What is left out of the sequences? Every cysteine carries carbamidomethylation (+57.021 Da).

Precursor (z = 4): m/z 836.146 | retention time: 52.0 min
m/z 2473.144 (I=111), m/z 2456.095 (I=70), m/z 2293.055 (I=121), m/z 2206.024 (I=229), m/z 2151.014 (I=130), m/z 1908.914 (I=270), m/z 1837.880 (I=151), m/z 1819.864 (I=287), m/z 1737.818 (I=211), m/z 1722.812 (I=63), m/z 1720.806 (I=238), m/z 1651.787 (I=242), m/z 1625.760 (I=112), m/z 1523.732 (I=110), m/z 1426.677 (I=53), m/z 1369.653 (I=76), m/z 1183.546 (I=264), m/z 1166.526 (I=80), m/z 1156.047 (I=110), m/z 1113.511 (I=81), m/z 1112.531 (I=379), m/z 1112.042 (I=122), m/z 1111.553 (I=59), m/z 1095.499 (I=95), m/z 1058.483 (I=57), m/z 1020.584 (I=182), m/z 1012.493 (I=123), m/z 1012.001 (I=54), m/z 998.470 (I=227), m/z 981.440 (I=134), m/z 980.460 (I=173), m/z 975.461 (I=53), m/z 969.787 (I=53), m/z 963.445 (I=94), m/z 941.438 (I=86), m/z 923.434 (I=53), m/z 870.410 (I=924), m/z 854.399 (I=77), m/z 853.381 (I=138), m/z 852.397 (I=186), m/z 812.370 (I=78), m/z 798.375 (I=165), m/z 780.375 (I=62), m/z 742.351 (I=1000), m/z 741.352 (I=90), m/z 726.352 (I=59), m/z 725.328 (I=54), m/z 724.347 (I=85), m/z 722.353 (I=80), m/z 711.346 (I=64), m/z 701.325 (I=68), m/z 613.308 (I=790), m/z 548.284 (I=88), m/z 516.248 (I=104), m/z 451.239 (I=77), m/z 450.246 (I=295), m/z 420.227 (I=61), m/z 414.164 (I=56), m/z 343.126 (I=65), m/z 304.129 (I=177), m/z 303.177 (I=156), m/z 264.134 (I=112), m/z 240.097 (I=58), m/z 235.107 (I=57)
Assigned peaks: 303.177 = y2 +QR; 450.246 = y3 +F; 742.351 = y5 +EY; 870.410 = y6 +Q; 998.470 = y7 +Q; 1112.531 = y8 +N; 1183.546 = y9 +A; 1369.653 = y11 +SV; 1625.760 = y13 +QQ; 1112.042 = y18^2; 2473.144 = y20 +YS; 235.107 = b2 +FS; 516.248 = b5 +SPP; 613.308 = b6 +P; 741.352 = b7 +Q; 724.347 = y5-H2O; 725.328 = y5-NH3; 853.381 = y6-NH3; 980.460 = y7-H2O; 981.440 = y7-NH3; 1095.499 = y8-NH3; 1166.526 = y9-NH3; 2206.024 = y18-NH3; 2293.055 = y19-NH3; 2456.095 = y20-NH3; 304.129 = b3-H2O; 852.397 = b8-NH3; 420.227 = internal-PPPQ; 548.284 = internal-PPPQQ; 701.325 = internal-PPQQYS; 711.346 = internal-PPPQQY; 726.352 = internal-PYLSHQ
Assignment: FSSPPPQQYSPYLSHQQSVANQQEYFQR
Match confidence: 99%
Molecular formula: C150H213N41O47
Explained intensity: 65%
Neutral mass: 3340.555 Da
Order not fixed by the main ion series: F1-S2, S3-P5, Y9-S10, P11-H15, S18-V19, E24-Y25, Q27-R28

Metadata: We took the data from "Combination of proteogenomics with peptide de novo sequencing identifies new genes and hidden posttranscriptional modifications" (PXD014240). Source species: Sordaria macrospora. Sample details: strain: R19027 (wild type); genotype: wild type; genome: PRJNA391581; material: mycelium; time: 7 days; medium: BMM liquid medium; method: trypsin digestion, pH 8. Digest: trypsin.